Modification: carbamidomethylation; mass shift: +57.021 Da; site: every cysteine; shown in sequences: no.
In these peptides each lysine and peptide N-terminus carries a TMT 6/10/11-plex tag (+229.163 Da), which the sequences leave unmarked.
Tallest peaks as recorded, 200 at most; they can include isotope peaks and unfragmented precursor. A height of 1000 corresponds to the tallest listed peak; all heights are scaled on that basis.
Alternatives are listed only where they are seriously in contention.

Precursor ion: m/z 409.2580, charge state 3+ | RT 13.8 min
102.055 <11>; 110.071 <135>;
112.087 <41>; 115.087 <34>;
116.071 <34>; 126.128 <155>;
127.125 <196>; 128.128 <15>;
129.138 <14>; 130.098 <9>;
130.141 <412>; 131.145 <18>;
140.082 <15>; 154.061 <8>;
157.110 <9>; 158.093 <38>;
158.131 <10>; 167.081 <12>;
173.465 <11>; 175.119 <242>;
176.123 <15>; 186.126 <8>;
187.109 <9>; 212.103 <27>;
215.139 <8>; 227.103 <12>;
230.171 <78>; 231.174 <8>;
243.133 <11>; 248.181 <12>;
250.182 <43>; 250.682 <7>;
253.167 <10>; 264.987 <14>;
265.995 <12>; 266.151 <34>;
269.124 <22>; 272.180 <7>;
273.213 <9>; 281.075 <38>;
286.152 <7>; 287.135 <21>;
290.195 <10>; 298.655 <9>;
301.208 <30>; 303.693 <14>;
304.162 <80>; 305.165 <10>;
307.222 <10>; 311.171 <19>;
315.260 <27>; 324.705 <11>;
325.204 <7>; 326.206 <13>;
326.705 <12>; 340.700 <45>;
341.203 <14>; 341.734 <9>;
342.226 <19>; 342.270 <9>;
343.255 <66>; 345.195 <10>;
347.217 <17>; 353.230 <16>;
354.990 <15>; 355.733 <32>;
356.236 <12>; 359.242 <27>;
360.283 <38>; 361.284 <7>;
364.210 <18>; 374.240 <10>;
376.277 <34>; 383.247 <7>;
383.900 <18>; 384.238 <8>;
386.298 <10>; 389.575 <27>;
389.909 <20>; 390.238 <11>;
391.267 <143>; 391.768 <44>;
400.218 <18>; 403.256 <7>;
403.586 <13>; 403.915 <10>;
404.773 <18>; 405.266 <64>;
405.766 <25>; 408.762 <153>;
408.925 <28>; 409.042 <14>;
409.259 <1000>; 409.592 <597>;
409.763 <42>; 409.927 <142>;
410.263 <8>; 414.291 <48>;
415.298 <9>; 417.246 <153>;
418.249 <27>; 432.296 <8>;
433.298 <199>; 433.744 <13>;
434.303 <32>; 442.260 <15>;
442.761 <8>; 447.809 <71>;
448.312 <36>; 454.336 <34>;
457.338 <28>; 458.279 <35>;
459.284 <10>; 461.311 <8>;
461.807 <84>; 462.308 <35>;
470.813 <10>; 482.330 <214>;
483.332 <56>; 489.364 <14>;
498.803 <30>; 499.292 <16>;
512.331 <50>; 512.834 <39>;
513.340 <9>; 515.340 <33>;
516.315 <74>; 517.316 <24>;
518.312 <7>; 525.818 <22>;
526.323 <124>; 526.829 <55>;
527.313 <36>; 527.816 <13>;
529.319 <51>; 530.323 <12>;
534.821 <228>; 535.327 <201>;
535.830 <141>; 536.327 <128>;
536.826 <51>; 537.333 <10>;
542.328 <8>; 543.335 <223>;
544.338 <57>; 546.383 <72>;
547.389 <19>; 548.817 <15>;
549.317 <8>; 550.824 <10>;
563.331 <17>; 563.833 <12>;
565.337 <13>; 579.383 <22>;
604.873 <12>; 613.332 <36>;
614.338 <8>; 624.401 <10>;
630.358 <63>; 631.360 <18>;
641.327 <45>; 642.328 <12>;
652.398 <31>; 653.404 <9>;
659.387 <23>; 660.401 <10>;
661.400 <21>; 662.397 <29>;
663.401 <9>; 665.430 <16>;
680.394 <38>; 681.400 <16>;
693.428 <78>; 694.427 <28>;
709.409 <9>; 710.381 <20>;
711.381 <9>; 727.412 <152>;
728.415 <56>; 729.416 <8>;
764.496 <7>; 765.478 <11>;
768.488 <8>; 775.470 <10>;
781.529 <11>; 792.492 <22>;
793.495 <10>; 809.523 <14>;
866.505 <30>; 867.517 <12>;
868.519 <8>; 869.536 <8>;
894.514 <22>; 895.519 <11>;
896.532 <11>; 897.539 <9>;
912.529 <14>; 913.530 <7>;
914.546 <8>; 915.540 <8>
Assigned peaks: 409.259: precursor^3+; 409.592: precursor^3+ isotope; 130.141: reporter; 175.119: y1; 482.330: b2-NH3; 127.125: reporter; 126.128: reporter; 417.246: y3; 727.412: y6; 409.927: precursor^3+ 2nd isotope; 526.323: b7^2+; 461.807: b6^2+; 304.162: y2; 693.428: b4-NH3; 230.171: intact tag; 516.315: y4; 343.255: b1; 405.266: b5^2+; 630.358: y5; 483.332: b2-NH3 isotope; 728.415: y6 isotope; 526.829: b7^2+ isotope; 250.182: b2^2+; 112.087: R-NH3 immonium; 158.093: y1-NH3; 613.332: y5-NH3; 462.308: b6^2+ isotope; 355.733: b4^2+; 694.427: b4-NH3 isotope; 418.249: y3 isotope; 212.103: PN internal; 315.260: a1; 405.766: b5^2+ isotope; 517.316: y4 isotope; 579.383: b3-NH3; 792.492: b5-NH3; 287.135: y2-NH3; 710.381: y6-NH3; 311.171: PNV internal; 400.218: y3-NH3; 131.145: reporter; 631.360: y5 isotope; 364.210: y6^2+; 347.217: b4-NH3^2+; 499.292: y4-NH3; 128.128: reporter; 176.123: y1 isotope; 442.260: y7^2+; 129.138: reporter; 809.523: b5; 403.586: precursor-NH3^3+; 433.744: y7-NH3^2+; 356.236: b4^2+ isotope; 243.133: LE internal; 102.055: E immonium; 781.529: a5; 793.495: b5-NH3 isotope; 290.195: b3-NH3^2+; 305.165: y2 isotope; 157.110: y1-H2O; 711.381: y6-NH3 isotope; 709.409: y6-H2O; 729.416: y6 2nd isotope; 614.338: y5-NH3 isotope; 410.263: precursor^3+ 3rd isotope; 442.761: y7^2+ isotope; 215.139: LE-CO internal; 231.174: intact tag isotope; 403.256: precursor-H2O^3+; 286.152: y2-H2O; 250.682: b2^2+ isotope
Putative peptide: LRPNVLER
Reliability: 99%
Precursor error: +1.3 ppm | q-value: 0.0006 | Protein's organism: Chlamydomonas reinhardtii | Measured neutral mass: 1224.752 Da | Order not shown by the fragments: none

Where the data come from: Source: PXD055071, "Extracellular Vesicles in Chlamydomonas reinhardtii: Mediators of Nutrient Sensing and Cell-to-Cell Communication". Sample: Chlamydomonas reinhardtii. Conditions of this sample: material: extracellular vesicles from culture medium. Proteolysis: trypsin. Fragment spectra were generated by HCD and measured on Orbitrap Fusion.